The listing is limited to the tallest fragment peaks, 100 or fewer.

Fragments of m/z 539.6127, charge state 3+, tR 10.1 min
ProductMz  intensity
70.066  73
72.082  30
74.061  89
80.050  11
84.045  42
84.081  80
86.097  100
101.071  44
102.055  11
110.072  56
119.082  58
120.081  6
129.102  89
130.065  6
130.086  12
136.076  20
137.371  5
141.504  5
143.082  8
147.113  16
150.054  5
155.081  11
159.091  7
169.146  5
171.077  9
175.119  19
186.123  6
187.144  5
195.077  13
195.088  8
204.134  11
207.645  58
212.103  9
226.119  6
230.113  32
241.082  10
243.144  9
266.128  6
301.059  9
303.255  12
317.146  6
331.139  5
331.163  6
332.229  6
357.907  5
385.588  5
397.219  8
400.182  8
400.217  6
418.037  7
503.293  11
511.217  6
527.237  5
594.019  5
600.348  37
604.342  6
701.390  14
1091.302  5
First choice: TQSTQTLQEPGNKGK [very strong]
Matched intensity: 60%
Backbone bonds with an ion: 7 of 14
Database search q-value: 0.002
Ions assigned: 70.066 = imm. P, 74.061 = y1++, 84.045 = imm. E-H2O, 84.081 = imm. K-NH3, 86.097 = imm. L/I, 101.071 = imm. Q, 102.055 = imm. E, 129.102 = y1-H2O+, 130.086 = y1-NH3+, 147.113 = y1+, 186.123 = y2-H2O+, 204.134 = y2+, 212.103 = b2-H2O+, 230.113 = b2+, 317.146 = b3+, 331.163 = TQT internal, 332.229 = y3+, 397.219 = PGNK internal, 400.182 = b4-H2O+, 503.293 = y5+, 600.348 = y6+

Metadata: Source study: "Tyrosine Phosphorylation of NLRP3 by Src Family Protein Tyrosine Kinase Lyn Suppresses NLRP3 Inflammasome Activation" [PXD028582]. The sample under study is from Mus musculus. Digestion was done with trypsin. The spectra were recorded on Q Exactive HF.